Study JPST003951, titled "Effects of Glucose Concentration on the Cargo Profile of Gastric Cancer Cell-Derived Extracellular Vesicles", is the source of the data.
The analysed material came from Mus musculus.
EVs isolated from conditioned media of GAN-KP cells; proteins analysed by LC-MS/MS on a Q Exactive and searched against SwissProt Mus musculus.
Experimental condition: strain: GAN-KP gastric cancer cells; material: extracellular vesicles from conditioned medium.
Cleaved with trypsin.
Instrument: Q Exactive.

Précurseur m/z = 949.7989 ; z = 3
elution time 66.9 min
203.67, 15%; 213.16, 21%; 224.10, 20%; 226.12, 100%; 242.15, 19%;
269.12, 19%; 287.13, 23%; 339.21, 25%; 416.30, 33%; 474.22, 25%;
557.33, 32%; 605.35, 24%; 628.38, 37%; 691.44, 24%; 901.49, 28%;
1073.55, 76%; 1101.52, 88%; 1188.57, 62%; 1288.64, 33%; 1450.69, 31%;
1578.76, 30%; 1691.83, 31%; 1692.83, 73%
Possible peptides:
* DGPQWTDGVTVLQYVDGDLC(cam)PDKIR - 90%
Monoisotopic mass: 2846.3545 Da | Explained intensity: 38% | Backbone bonds with an ion: 8 of 24 | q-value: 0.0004 | Protein: Cation-independent mannose-6-phosphate receptor (Igf2r, Q07113) | Protein positions: 1435-1459 | Taxon: Mus musculus | Observed mass: 2846.375 Da | Residues the ladder does not order: D1-V11, Y14-V15, G17-D18, L19-C20, P21-D22, K23-R25
Interpreted peaks:
ion	m/z
y3	416.30
y5	628.38
y7	901.49
y9	1073.55
y10	1188.57
y12	1450.69
y13	1578.76
y14	1691.83